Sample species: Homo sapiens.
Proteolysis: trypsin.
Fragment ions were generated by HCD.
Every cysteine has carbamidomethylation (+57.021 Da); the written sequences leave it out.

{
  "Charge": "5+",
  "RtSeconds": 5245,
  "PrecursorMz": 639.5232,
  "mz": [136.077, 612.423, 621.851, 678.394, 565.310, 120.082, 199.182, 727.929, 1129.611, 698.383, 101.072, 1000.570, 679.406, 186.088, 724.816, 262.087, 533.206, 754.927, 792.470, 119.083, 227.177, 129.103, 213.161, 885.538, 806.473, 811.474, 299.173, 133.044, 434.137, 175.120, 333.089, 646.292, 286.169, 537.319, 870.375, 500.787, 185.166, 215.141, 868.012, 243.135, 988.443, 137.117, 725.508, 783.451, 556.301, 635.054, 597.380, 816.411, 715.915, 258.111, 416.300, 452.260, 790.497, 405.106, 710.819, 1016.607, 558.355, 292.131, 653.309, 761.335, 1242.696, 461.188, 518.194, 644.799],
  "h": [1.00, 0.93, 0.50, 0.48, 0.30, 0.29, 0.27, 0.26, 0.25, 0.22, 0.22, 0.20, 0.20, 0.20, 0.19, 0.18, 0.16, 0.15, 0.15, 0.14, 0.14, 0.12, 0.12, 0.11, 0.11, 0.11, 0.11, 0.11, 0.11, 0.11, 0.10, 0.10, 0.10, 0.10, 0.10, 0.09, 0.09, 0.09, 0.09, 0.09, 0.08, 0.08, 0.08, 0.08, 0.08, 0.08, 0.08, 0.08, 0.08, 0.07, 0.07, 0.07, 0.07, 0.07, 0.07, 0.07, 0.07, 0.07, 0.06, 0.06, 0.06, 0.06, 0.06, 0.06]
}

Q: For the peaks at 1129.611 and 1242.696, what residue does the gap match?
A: The gap comes to 113.085. The residue that fits is leucine or isoleucine (L/I), residue mass 113.084.

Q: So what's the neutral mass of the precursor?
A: Result 3192.580 Da; calc: (m/z − 1.00728) × 5.

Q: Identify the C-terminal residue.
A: Arginine, i.e. R.

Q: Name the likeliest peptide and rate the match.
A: TCGDVLDNLKGDCYQVLIEDCIPVLKR - firm

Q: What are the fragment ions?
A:
  101.072 immonium Q
  133.044 immonium C(cam)
  136.077 immonium Y
  175.120 y1
  185.166 internal VL-CO
  199.182 internal LI-CO
  213.161 internal VL
  215.141 internal IE-CO
  227.177 internal LI
  243.135 internal IE
  262.087 b2
  292.131 internal YQ
  333.089 internal CGD
  416.300 y3
  434.137 b4
  500.787 y8^2
  518.194 internal IEDC
  533.206 b5
  556.301 y9-H2O^2
  565.310 y9^2
  612.423 y5
  621.851 y10^2
  644.799 b12^2
  646.292 b6
  678.394 y11^2
  724.816 b13^2
  725.508 y6
  727.929 y12^2
  783.451 y13-NH3^2
  870.375 b15^2
  885.538 y7
  988.443 b9
  1000.570 y8
  1129.611 y9
  1242.696 y10